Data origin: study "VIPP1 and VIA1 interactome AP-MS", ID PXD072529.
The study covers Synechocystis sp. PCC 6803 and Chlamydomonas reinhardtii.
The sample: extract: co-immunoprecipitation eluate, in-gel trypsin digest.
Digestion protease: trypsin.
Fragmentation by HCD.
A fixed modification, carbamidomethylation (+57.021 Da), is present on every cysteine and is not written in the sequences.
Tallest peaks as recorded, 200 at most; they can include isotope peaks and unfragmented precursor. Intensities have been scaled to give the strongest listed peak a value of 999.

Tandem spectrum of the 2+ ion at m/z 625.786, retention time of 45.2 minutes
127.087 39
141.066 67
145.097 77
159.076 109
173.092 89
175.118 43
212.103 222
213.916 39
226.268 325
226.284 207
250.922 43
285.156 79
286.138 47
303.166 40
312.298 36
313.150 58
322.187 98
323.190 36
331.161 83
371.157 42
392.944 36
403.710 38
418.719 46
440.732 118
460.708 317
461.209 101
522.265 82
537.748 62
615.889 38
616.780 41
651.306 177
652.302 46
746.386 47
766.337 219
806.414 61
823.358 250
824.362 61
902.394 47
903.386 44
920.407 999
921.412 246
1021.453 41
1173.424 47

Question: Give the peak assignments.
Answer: y1 (175.118) | y2 (322.187) | y4 (522.265) | y5 (651.306) | y6 (766.337) | y7 (823.358) | y8 (920.407) | y8++ (460.708) | y9 (1021.453) | b2 (159.076) | b4 (331.161) | y8-H2O (902.394) | y8-NH3 (903.386) | y10-H2O++ (537.748) | b2-H2O (141.066) | b3-H2O (212.103) | b4-H2O (313.150) | a4 (303.166) | parent-H2O++ (616.780) | int TA-CO (145.097) | int TA (173.092) | int TPGN[+0.9840] (371.157) | y2 isotope (323.190) | y8++ isotope (461.209) | y7 isotope (824.362) | y8 isotope (921.412)

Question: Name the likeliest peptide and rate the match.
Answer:
1) GTATPGN[+0.9840]EAEFR (99%)

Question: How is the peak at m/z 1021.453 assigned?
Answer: The annotation at m/z 1021.453 is y9, which stands for the last 9 residues (TPGNEAEFR), charge 1+.

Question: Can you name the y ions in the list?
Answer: y1, y2, y4, y5, y6, y7, y8 and y9.

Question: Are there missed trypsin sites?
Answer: The peptide contains none.

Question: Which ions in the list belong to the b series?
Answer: b2 and b4.